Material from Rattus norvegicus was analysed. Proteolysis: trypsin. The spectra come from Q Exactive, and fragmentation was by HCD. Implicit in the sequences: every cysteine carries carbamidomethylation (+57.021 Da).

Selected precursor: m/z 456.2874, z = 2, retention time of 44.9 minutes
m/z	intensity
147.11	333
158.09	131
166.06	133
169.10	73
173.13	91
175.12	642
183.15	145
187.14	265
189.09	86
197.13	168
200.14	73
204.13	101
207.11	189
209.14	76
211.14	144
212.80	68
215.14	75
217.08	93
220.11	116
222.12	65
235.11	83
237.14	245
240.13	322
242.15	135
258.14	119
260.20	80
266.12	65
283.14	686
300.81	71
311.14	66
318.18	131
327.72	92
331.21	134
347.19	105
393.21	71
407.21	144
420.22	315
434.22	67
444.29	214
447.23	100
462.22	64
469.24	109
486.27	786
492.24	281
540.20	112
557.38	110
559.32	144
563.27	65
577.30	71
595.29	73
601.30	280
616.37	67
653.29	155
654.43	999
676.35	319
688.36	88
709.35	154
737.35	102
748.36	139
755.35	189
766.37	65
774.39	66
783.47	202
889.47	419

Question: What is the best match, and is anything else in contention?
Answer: KEPLIVGR (prob. 99%)

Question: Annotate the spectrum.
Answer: 175.12 = y1, 331.21 = y3, 444.29 = y4, 557.38 = y5, 654.43 = y6, 327.72 = y6^2, 783.47 = y7, 258.14 = b2, 158.09 = y1-17, 240.13 = b2-18
Likely interfering peptide: VHLTDAEK, 2+, precursor 456.74. Ions: 147.11 = y1, 237.14 = b2, 347.19 = y3, 462.22 = y4, 563.27 = y5, 676.35 = y6, 766.37 = b7